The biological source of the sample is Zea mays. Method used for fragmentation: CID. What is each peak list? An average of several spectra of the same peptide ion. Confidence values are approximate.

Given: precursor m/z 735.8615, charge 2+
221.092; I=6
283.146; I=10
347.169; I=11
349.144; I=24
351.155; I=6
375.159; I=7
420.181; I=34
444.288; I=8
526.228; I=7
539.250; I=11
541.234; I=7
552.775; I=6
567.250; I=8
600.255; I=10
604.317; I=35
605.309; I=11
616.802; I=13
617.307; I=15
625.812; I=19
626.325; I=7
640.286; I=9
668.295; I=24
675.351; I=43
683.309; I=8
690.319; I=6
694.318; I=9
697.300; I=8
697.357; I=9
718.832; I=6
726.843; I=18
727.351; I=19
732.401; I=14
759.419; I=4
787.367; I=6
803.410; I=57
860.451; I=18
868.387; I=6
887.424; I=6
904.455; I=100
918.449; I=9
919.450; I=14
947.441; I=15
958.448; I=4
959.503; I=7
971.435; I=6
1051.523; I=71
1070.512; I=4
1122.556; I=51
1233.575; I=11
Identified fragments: y(4) at 444.288; y(5) +C[Carbamidomethyl] at 604.317; y(6) +A at 675.351; y(7) +Q at 803.410; y(8) +T at 904.455; y(9) +F at 1051.523; y(10) +A at 1122.556; y(11)++ +Q at 625.812; b(2) +GY at 221.092; b(3) +Q at 349.144; b(4) +A at 420.181; b(5) +F at 567.250; b(6) +T at 668.295; y(8)-NH3 at 887.424; y(10)-H2O++ at 552.775; y(11)-H2O++ at 616.802; a(5) at 539.250; precursor-H2O++ at 726.843; int(QAF) at 347.169; y(11)-H2O++ isotope at 617.307; precursor-H2O++ isotope at 727.351
First choice: GYQAFTQAC[Carbamidomethyl]GVLR
Posterior probability: 99%
Molecular formula: C64H99N19O19S | Calculated mass: 1469.7085 Da | Explained intensity: 71%